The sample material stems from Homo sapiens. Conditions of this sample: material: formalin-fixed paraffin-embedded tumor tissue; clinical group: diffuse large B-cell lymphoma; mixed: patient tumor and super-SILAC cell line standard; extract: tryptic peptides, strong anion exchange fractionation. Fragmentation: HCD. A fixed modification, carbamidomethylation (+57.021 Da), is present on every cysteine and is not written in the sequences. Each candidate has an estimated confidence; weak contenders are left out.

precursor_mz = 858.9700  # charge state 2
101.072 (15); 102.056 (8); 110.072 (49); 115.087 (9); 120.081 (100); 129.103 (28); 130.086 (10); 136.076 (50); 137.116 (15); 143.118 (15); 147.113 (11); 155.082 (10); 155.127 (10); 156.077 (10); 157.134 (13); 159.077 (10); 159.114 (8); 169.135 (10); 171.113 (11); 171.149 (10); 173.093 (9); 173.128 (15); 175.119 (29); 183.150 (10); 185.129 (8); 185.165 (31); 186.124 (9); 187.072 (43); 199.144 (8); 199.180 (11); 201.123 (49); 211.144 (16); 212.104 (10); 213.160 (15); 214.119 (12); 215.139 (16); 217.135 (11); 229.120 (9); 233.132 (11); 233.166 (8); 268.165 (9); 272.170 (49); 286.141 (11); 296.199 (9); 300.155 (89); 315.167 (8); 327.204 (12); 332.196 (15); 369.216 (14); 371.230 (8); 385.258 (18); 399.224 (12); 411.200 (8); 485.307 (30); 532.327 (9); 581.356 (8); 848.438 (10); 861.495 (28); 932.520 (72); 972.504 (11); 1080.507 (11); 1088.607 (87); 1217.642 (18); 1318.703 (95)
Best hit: GELVTEGVAESLFLPR (confidence 0.90)
Modified residues: none | Formula: C77H125N19O25 | Calculated monoisotopic mass: 1715.9094 Da | Precursor error: +9.3 ppm | Explained intensity: 62% | Protein: HLA class II histocompatibility antigen, DP alpha 1 chain (HLA-DPA1, P20036) | Protein positions: 156-171 | Protein's organism: Homo sapiens | Observed mass: 1715.925 Da
Peak labels:
101.072 (15) = none; 102.056 (8) = E immonium; 110.072 (49) = none; 115.087 (9) = none; 120.081 (100) = F immonium; 129.103 (28) = none; 130.086 (10) = none; 136.076 (50) = none; 137.116 (15) = none; 143.118 (15) = VA-CO internal; 147.113 (11) = none; 155.082 (10) = none; 155.127 (10) = none; 156.077 (10) = none; 157.134 (13) = none; 159.077 (10) = a2; 159.114 (8) = none; 169.135 (10) = none; 171.113 (11) = VA internal; 171.149 (10) = none; 173.093 (9) = none; 173.128 (15) = VT-CO internal; 175.119 (29) = y1; 183.150 (10) = LP-CO internal; 185.129 (8) = none; 185.165 (31) = LV-CO internal; 186.124 (9) = none; 187.072 (43) = b2; 199.144 (8) = none; 199.180 (11) = none; 201.123 (49) = VT internal; 211.144 (16) = LP internal; 212.104 (10) = none; 213.160 (15) = LV internal; 214.119 (12) = none; 215.139 (16) = none; 217.135 (11) = none; 229.120 (9) = none; 233.132 (11) = none; 233.166 (8) = none; 268.165 (9) = none; 272.170 (49) = y2; 286.141 (11) = EGV internal; 296.199 (9) = none; 300.155 (89) = b3; 315.167 (8) = none; 327.204 (12) = none; 332.196 (15) = none; 369.216 (14) = none; 371.230 (8) = a4; 385.258 (18) = y3; 399.224 (12) = b4; 411.200 (8) = none; 485.307 (30) = none; 532.327 (9) = y4; 581.356 (8) = none; 848.438 (10) = none; 861.495 (28) = y7; 932.520 (72) = y8; 972.504 (11) = none; 1080.507 (11) = none; 1088.607 (87) = y10; 1217.642 (18) = y11; 1318.703 (95) = y12